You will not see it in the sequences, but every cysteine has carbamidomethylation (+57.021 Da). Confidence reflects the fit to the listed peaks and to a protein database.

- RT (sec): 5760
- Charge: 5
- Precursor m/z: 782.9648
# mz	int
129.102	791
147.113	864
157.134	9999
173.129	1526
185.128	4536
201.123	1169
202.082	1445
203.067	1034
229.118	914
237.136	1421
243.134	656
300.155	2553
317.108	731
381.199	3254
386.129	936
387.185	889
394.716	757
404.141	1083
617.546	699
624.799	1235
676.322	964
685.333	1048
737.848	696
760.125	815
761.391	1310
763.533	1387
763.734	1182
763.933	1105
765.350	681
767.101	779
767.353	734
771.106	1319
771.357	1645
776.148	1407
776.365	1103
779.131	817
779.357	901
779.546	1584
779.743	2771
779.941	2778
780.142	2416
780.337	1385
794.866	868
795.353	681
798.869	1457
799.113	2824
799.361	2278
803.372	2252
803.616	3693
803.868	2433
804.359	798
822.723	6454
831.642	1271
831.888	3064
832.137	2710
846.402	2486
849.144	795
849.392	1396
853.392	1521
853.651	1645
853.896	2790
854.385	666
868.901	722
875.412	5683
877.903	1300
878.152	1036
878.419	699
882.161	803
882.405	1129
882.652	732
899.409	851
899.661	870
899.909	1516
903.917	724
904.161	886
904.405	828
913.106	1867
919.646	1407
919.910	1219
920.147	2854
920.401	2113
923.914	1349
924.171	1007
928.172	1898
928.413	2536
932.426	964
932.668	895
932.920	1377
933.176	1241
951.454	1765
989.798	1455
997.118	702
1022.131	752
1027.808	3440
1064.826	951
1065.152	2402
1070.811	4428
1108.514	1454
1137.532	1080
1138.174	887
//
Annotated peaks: 147.113: y1 +K, 761.391: y7, 381.199: y7^2, 624.799: y11^2, 737.848: y13^2 +PE, 794.866: y14^2 +N, 676.322: y18^3, 771.357: y20^3 +RE, 822.723: y22^3 +PG, 846.402: y23^3 +A, 875.412: y24^3 +S, 913.106: y25^3 +L, 951.454: y26^3 +D, 989.798: y27^3 +D, 1027.808: y28^3 +N, 1070.811: y29^3 +E, 1108.514: y30^3 +L, 1137.532: y31^3 +S, 185.128: b2 +AL, 300.155: b3 +D, 387.185: b4 +S, 878.419: b17^2, 129.102: y1-H2O, 928.413: y16-NH3^2, 157.134: a2, 779.357: precursor-H2O^5, 317.108: internal DSN, 404.141: internal DSNS
Putative IDs:
* ALDSNSLENDDLSAPGREPGHFNPESREDTRGGNEK 99%
Molecular formula: C159H248N52O64
Explained intensity: 40%
Protein's organism: Homo sapiens

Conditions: Species of origin: Homo sapiens. Sample conditions: material: colorectal tissue, microdissected cells (FFPE); clinical group: adenoma. The peptides result from digestion with trypsin. Fragmented using HCD.